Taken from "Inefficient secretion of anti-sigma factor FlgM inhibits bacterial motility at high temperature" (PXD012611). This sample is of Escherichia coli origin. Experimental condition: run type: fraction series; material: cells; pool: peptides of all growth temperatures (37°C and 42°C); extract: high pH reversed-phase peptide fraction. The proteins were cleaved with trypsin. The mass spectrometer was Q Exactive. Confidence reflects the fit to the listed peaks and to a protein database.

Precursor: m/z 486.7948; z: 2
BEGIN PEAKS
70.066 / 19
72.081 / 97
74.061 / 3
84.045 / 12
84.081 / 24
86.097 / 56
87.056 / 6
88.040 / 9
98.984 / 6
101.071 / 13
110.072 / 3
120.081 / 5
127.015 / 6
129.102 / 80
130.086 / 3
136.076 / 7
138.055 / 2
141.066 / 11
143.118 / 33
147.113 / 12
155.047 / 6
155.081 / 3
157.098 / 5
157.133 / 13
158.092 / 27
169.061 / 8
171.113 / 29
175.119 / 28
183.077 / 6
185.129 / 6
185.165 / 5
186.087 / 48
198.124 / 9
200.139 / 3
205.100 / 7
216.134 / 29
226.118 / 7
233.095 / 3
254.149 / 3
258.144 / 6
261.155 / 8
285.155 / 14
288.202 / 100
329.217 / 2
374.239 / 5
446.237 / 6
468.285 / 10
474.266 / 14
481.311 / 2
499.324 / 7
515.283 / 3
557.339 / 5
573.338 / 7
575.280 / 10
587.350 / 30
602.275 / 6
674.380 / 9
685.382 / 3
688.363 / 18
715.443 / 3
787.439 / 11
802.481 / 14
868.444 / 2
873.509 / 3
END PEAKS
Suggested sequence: VASKLADLR
Confidence: very high
Molecular formula: C42H77N13O13; Calculated monoisotopic mass: 971.5764 Da; Precursor error: -1.4 ppm; Matched intensity: 57%; Bond coverage: 7 of 8; From protein: Chaperonin GroEL (groEL, P0A6F7); Protein positions: 422-430; Species: Escherichia coli; Residues whose order the peaks leave open: A6-D7
Ions assigned:
BEGIN PEAKS
70.066 / 19 <?>
72.081 / 97 <Imm-V>
74.061 / 3 <?>
84.045 / 12 <?>
84.081 / 24 <Imm-K-NH3>
86.097 / 56 <Imm-L/I>
87.056 / 6 <?>
88.040 / 9 <Imm-D>
98.984 / 6 <?>
101.071 / 13 <?>
110.072 / 3 <?>
120.081 / 5 <?>
127.015 / 6 <?>
129.102 / 80 <?>
130.086 / 3 <?>
136.076 / 7 <?>
138.055 / 2 <?>
141.066 / 11 <?>
143.118 / 33 <a2>
147.113 / 12 <?>
155.047 / 6 <?>
155.081 / 3 <?>
157.098 / 5 <?>
157.133 / 13 <internal LA-CO>
158.092 / 27 <y1-NH3>
169.061 / 8 <?>
171.113 / 29 <b2>
175.119 / 28 <y1>
183.077 / 6 <?>
185.129 / 6 <internal LA>
185.165 / 5 <?>
186.087 / 48 <?>
198.124 / 9 <internal SK-H2O>
200.139 / 3 <?>
205.100 / 7 <?>
216.134 / 29 <internal SK>
226.118 / 7 <?>
233.095 / 3 <?>
254.149 / 3 <?>
258.144 / 6 <b3>
261.155 / 8 <?>
285.155 / 14 <?>
288.202 / 100 <y2>
329.217 / 2 <internal SKL>
374.239 / 5 <?>
446.237 / 6 <?>
468.285 / 10 <?>
474.266 / 14 <y4>
481.311 / 2 <b5-H2O>
499.324 / 7 <b5>
515.283 / 3 <?>
557.339 / 5 <?>
573.338 / 7 <?>
575.280 / 10 <?>
587.350 / 30 <y5>
602.275 / 6 <?>
674.380 / 9 <?>
685.382 / 3 <b7>
688.363 / 18 <?>
715.443 / 3 <y6>
787.439 / 11 <?>
802.481 / 14 <y7>
868.444 / 2 <?>
873.509 / 3 <y8>
END PEAKS